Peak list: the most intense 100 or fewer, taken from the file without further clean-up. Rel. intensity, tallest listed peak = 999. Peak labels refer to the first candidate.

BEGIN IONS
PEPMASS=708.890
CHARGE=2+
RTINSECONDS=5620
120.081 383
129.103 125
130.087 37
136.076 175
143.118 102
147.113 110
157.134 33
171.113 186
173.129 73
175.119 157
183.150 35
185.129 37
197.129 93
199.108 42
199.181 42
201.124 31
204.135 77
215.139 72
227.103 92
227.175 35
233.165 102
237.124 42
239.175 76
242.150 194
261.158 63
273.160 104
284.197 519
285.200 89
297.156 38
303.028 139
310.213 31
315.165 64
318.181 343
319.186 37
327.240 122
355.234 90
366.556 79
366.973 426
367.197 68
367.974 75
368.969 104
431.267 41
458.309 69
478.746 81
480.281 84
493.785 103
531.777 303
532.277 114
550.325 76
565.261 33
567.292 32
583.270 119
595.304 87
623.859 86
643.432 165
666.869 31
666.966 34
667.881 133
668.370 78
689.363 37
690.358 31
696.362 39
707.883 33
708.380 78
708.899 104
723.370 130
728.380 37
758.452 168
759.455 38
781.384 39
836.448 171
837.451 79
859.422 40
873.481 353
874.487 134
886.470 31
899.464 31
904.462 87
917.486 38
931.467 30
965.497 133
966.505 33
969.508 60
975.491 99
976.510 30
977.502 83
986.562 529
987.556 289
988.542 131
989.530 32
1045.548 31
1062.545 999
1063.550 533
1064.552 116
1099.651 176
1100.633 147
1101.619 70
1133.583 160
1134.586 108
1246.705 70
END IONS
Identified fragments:
y1 +K 147.113
y2 +G 204.135
y3 +Y 367.197
y4 +L 480.281
y5 +D 595.304
y6 +Q 723.370
y7 +I 836.448
y8 +Q(+0.98) 965.497
y9 +P 1062.545
y9^2 531.777
y10 +A 1133.583
y10^2 567.292
b2 +LG 171.113
b3 +L 284.197
b4 +A 355.234
y1-H2O 129.103
y1-NH3 130.087
a2 143.118
a4 327.240
int. GLA 242.150
int. PQ(+0.98)IQD 583.270
imm Y 136.076
b3 13C 285.200
y9^2 13C 532.277
y7 13C 837.451
y8 13C 966.505
y9 13C 1063.550
y9 13C2 1064.552
y10 13C 1134.586
Best candidate: LGLAPQ(+0.98)IQDLYGK, 0.99
Chemical formula: C65H105N15O20 | Matched intensity: 43%

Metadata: Sample source (organism): Homo sapiens. Digestion was done with trypsin. MS2 fragmentation method: HCD.